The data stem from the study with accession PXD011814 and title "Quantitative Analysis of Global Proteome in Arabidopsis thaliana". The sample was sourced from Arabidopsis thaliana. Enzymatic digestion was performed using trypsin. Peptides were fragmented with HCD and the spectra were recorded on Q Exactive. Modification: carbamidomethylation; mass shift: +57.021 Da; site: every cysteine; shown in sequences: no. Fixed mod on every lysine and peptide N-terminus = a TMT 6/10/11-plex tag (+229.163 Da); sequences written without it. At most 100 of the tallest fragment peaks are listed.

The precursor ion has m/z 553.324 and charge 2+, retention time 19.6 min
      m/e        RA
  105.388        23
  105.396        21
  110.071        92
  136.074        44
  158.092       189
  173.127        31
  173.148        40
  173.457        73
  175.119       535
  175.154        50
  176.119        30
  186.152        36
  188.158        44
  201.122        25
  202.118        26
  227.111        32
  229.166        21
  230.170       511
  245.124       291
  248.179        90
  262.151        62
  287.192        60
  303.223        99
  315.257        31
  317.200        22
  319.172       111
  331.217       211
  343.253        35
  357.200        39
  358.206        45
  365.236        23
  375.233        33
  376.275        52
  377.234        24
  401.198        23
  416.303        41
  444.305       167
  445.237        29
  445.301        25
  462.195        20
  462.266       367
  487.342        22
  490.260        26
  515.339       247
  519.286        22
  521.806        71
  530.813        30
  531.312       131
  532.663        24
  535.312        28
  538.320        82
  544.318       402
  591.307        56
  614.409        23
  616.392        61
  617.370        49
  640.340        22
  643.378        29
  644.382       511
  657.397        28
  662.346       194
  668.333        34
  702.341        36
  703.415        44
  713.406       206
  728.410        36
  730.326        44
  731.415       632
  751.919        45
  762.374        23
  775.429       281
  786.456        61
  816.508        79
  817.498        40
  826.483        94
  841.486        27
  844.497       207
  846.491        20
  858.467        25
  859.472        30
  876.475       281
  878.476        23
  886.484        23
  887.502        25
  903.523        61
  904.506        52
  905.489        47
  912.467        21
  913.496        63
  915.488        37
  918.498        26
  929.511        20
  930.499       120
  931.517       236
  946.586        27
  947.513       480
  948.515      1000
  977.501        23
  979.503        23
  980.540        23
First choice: TLAESLSR (confidence 99%)
PTMs: only the fixed ones; Chemical formula: C44[13C]4H85N12[15N]O16; Share of listed intensity explained: 54%; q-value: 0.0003; Protein's organism: Arabidopsis thaliana; Measured neutral mass: 1104.633 Da; Order not shown by the fragments: none
Peak labels:
158.092,y1-NH3+
173.127,internal-SL-CO
175.119,y1+
201.122,internal-SL
230.170,whole tag
245.124,y2-NH3+
262.151,y2+
303.223,a1+
331.217,b1+
358.206,y3-NH3+
375.233,y3+
416.303,a2+
444.305,b2+
445.237,y4-NH3+
462.266,y4+
487.342,a3+
515.339,b3+
544.318,precursor-H2O++
591.307,y5+
644.382,b4+
662.346,y6+
703.415,a5+
713.406,b5-H2O+
731.415,b5+
775.429,y7+
816.508,a6+
826.483,b6-H2O+
844.497,b6+